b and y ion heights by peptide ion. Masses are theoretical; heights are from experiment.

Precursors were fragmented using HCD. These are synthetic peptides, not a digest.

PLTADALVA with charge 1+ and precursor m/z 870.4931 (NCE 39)
{211.144, 799} b2,{312.192, 819} b3,
{383.229, 240} b4,{498.256, 999} b5,
{569.293, 909} b6,{682.377, 340} b7

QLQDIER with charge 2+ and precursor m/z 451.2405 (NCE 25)
{175.119, 280} y1,{242.150, 210} b2,
{304.162, 559} y2,{330.669, 210} y5^2,
{370.208, 30} b3,{387.211, 40} y6^2,
{417.246, 420} y3,{532.273, 999} y4,
{660.331, 869} y5,{773.415, 90} y6

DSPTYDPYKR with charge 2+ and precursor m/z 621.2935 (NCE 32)
{175.119, 130} y1,{203.066, 60} b2,
{303.214, 20} y2,{401.167, 30} b4,
{421.214, 30} y6^2,{471.738, 80} y7^2,
{520.264, 999} y8^2,{563.330, 709} y4,
{563.780, 120} y9^2,{678.357, 160} y5,
{841.420, 270} y6,{942.468, 230} y7,
{1039.521, 150} y8

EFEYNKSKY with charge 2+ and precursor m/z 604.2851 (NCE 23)
{182.081, 999} y1,{277.118, 350} b2,
{310.176, 200} y2,{397.208, 200} y3,
{401.708, 80} y6^2,{406.161, 180} b3,
{466.230, 160} y7^2,{513.748, 430} b8^2,
{525.303, 130} y4,{539.764, 230} y8^2,
{639.346, 170} y5,{802.409, 440} y6,
{898.394, 100} b7,{931.452, 709} y7,
{1026.489, 230} b8